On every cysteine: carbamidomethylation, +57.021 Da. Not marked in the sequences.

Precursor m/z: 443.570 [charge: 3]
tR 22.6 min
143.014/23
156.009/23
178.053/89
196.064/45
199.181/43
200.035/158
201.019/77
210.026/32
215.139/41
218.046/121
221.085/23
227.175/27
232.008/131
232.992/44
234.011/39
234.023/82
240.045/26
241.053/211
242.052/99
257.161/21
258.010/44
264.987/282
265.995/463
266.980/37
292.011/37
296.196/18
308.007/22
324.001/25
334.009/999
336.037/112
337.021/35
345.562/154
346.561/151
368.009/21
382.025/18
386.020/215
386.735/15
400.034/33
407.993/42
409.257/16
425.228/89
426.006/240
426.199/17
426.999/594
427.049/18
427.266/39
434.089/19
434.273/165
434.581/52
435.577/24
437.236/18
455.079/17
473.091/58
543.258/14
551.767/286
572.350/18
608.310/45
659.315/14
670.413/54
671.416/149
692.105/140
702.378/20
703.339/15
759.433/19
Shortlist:
1. LLNDFNQSLHK | 85%
Mods: none
Elemental formula: C59H93N17O18
Backbone bonds with an ion: 3 of 10
Marked peaks:
y9 2+	551.767
y10 2+	608.310
a2	199.181
b2	227.175
y7 2+	437.236
y9-NH3 2+	543.258

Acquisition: Taxon: Staphylococcus aureus. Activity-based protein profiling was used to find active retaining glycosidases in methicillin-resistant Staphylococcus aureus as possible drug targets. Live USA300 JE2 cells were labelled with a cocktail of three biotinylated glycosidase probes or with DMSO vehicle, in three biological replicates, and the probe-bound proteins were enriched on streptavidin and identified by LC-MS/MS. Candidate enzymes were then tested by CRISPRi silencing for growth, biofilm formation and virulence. Experimental condition: strain: USA300 JE2; material: cells; medium: tryptic soy agar with 100 mM MgCl2; time: 24 h growth; extract: streptavidin enrichment of probe-labelled proteins. Proteins were cut into peptides with trypsin. Fragmentation by CID; spectra measured on LTQ Orbitrap.